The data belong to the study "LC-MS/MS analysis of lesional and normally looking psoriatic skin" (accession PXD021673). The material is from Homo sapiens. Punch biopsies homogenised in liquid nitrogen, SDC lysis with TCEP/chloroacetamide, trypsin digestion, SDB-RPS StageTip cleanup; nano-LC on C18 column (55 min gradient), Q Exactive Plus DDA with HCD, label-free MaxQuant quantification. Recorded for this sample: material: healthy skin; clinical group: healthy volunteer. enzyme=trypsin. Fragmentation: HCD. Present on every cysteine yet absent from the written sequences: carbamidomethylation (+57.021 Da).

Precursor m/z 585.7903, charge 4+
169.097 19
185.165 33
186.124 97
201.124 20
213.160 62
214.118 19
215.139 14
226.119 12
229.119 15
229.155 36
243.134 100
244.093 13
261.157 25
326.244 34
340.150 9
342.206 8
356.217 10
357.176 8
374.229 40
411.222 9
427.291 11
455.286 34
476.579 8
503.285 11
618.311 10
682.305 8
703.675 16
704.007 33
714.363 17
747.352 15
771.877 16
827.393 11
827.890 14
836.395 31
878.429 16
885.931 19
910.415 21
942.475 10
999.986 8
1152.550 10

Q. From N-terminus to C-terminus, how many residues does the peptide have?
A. Peptide length = 19 residues.

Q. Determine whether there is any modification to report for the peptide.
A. No, none to report.

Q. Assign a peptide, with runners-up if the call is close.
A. NVQDLVEDFKNKYEDEINK [0.99]

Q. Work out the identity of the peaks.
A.
186.124 a2
214.118 b2
261.157 y2
357.176 int QDL
476.579 y11^3
503.285 y4
618.311 y5
714.363 y11^2
747.352 y6
771.877 y12^2
827.393 y13-18^2
827.890 y13-17^2
836.395 y13^2
885.931 y14^2
910.415 y7
942.475 y15^2
999.986 y16^2
1152.550 y9

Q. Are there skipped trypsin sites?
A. 2, namely after K10 and K12.

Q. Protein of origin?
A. Keratin, type II cytoskeletal 79 (KRT79, Q5XKE5), residues 222 to 240.